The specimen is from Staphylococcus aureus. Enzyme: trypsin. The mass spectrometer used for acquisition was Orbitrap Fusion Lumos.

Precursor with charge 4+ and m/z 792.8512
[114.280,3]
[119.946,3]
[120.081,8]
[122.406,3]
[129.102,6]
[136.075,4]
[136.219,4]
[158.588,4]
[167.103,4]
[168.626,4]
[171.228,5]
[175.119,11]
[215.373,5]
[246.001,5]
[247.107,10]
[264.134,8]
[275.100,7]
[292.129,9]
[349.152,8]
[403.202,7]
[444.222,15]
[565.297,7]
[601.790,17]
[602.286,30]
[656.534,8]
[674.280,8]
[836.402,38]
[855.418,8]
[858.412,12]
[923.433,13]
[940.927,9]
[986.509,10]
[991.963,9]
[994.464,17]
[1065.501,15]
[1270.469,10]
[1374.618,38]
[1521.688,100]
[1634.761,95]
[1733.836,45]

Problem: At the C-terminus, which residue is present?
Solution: Residue: arginine (R).

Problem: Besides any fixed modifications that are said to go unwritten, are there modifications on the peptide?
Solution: Yes, this peptide has oxidation on M7 and oxidation on M12.

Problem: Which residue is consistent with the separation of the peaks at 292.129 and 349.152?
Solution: The spacing comes out at 57.023. That corresponds to glycine (G), residue mass 57.021.

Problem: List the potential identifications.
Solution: QYGVNEM(+15.99)SFDTM(+15.99)VLFGDHAASPHGTPGDR
Conf.: near certain, 99%

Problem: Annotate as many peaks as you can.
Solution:
y1	175.119
y4	444.222
y6	602.286
y8	836.402
y9	923.433
y10	994.464
y11	1065.501
y12++	601.790
y14	1374.618
y15	1521.688
y16	1634.761
y17	1733.836
y18++	940.927
b2	292.129
b3	349.152
y17-H2O++	858.412
b2-NH3	275.100
b6-NH3	674.280
a2	264.134
imm. F	120.081
imm. Y	136.075

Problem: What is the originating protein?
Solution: Uncharacterized peptidase SAV1708 (SAV1708, Q99TF5), residues 176 to 204.

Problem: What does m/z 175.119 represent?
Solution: The peak at m/z 175.119 is assigned to y1, which represents the last residue (R), charge 1+.

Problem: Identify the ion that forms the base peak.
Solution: You are looking at y15 at m/z 1521.688, which corresponds to the last 15 residues (FGDHAASPHGTPGDR), charge 1+.

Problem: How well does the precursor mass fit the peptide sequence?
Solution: With a calculated m/z of 792.8501, the error comes to +1.4 ppm.